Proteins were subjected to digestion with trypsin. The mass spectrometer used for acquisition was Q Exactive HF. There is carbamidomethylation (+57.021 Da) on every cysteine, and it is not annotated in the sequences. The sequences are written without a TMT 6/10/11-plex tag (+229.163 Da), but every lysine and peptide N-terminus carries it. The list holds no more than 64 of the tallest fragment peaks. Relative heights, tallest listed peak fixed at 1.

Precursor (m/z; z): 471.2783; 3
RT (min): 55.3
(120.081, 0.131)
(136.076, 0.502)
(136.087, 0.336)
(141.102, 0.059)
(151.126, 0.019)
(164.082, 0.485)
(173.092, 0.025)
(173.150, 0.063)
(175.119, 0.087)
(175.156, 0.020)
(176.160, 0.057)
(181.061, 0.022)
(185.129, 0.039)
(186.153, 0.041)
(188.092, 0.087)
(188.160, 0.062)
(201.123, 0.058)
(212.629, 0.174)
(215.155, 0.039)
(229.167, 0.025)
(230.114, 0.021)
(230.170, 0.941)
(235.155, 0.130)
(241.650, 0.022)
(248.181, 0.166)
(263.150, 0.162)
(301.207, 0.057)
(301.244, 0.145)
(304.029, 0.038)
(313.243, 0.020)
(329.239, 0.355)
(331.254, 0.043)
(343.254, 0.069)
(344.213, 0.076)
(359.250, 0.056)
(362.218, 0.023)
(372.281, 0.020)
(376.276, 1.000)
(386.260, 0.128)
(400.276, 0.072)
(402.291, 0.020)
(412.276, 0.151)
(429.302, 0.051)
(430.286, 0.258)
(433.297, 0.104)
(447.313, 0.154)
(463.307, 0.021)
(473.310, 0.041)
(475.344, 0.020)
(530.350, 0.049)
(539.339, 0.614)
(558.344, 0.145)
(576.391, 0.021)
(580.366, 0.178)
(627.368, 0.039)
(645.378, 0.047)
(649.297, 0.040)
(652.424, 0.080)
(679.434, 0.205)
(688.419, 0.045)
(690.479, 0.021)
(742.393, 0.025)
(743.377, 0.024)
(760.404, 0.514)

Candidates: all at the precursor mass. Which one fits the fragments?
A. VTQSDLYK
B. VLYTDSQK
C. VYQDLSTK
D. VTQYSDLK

It's A: VTQSDLYK. b and y ion matches: 8 for A, 2 for B, 2 for C and 4 for D.

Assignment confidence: very high
Annotation:
mz,ion
376.276,y1+
539.339,y2+
652.424,y3+
329.239,b1+
430.286,b2+
558.344,b3+
645.378,b4+
760.404,b5+
359.250,y1-NH3+
412.276,b2-H2O+
627.368,b4-H2O+
742.393,b5-H2O+
743.377,b5-NH3+
301.244,a1+
402.291,a2+
530.350,a3+
230.114,internal-TQ
136.076,Y immonium
230.170,intact tag